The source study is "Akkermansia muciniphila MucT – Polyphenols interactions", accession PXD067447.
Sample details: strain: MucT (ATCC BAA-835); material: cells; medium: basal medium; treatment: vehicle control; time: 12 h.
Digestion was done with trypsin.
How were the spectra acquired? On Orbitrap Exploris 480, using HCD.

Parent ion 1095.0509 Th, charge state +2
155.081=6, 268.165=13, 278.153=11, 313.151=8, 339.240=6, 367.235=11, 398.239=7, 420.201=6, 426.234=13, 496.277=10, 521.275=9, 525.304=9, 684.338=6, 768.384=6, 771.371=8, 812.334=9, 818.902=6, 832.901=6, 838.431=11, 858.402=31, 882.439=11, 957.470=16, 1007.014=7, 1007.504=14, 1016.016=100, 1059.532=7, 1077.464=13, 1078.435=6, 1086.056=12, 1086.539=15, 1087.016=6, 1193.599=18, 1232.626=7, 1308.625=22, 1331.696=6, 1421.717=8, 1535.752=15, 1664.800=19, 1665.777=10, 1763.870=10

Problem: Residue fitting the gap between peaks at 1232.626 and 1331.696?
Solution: Observed 99.070, residue mass 99.068, matched to valine (V).

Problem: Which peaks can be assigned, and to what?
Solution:
278.15 → y2
521.28 → y5
684.34 → y6
771.37 → y7
858.40 → y8
957.47 → y9
1193.60 → y11
1308.63 → y12
1421.72 → y13
1535.75 → y14
1664.80 → y15
832.90 → y15²⁺
1763.87 → y16
882.44 → y16²⁺
1016.02 → y19²⁺
1059.53 → y20²⁺
313.15 → b4
426.23 → b5
525.30 → b6
768.38 → b8
1232.63 → b12
1331.70 → b13
1007.01 → y19-H2O²⁺
1007.50 → y19-NH3²⁺
398.24 → a5
1086.54 → p-NH3²⁺
155.08 → int. PG
268.17 → int. PGL
367.24 → int. PGLV
496.28 → int. PGLVE

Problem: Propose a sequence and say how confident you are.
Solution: ASPGLVENLDVHVSSYGSVMK [99%]

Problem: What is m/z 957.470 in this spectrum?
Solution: The signal at m/z 957.470 corresponds to y9, namely the last 9 residues (VSSYGSVMK), charge 1+.

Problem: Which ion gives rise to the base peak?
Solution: Peak at m/z 1016.016, assigned y19²⁺: the last 19 residues (PGLVENLDVHVSSYGSVMK), charge 2+.

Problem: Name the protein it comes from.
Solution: Ribosome-recycling factor (frr, B2UKL9), residues 33 to 53.